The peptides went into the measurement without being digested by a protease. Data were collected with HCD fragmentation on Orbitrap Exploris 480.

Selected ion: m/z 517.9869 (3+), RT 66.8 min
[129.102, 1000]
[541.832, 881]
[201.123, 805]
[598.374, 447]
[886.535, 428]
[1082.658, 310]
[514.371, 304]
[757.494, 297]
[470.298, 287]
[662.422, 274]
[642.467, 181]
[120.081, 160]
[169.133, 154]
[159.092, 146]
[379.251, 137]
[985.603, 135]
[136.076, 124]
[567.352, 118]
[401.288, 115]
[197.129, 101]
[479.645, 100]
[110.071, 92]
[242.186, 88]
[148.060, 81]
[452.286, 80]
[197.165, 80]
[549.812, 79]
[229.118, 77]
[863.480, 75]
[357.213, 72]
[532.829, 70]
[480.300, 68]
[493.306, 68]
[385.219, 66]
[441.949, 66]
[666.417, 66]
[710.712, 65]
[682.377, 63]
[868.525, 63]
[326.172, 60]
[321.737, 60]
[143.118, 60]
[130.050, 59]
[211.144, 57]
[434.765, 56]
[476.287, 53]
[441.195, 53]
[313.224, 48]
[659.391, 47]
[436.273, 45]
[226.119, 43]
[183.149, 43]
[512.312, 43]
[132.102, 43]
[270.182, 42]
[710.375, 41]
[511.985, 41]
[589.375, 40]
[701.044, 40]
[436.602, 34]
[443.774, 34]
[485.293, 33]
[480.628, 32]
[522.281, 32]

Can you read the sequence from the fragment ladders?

In neutral form, the 3+ precursor at m/z 517.9869 has a mass of 1550.939 Da.

We read the y series from the C-terminus, starting from water plus a proton (19.018):
y1 132.102: +113.084 = L/I
y3 401.288: +269.186 = a mass that would fit L/I + R
y4 514.371: +113.083 = L/I
y5 642.467: +128.096 = K
y6 757.494: +115.027 = D
y7 886.535: +129.041 = E
y8 985.603: +99.068 = V
y9 1082.658: +97.055 = P
The whole peptide (MH+) lies 469.29 above the last y ion, matching an unresolved gap

In the b series, reading runs from the N-terminus and begins at a proton (1.007):
b2 229.118: +228.111 = a mass that would fit D + L/I, or E + V, or M + P
b3 357.213: +128.095 = K
b4 470.298: +113.085 = L/I
b5 567.352: +97.054 = P
b6 666.417: +99.065 = V

These steps get as far as [gap 228.111]KLPVEDKL[gap 269.186]L, leaving the gaps open. Read L as L or I.

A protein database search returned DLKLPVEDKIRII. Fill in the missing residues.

Gap 228.111 -> DL (228.111)
Gap 269.186 -> RI (269.185)
The peptide's calculated mass is 1550.940 Da.

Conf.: 0.99
Peak assignments:
541.832 → y(9)^2
201.123 → a(2)
598.374 → y(10)^2
886.535 → y(7)
1082.658 → y(9)
514.371 → y(4)
757.494 → y(6)
470.298 → b(4)
662.422 → y(11)^2
642.467 → y(5)
169.133 → internal-PV-CO
379.251 → y(6)^2
985.603 → y(8)
567.352 → b(5)
401.288 → y(3)
197.129 → internal-PV
479.645 → y(12)^3
242.186 → internal-LK
452.286 → b(4)-H2O
229.118 → b(2)
357.213 → b(3)
532.829 → y(9)-H2O^2
493.306 → y(8)^2
441.949 → y(11)^3
666.417 → b(6)
682.377 → internal-PVEDKI
868.525 → y(7)-H2O
326.172 → internal-PVE
321.737 → y(5)^2
211.144 → internal-LP
434.765 → y(7)-H2O^2
441.195 → internal-PVED
313.224 → y(5)-NH3^2
183.149 → internal-LP-CO
512.312 → parent-NH3^3
132.102 → y(1)
511.985 → parent-H2O^3
589.375 → y(10)-H2O^2
443.774 → y(7)^2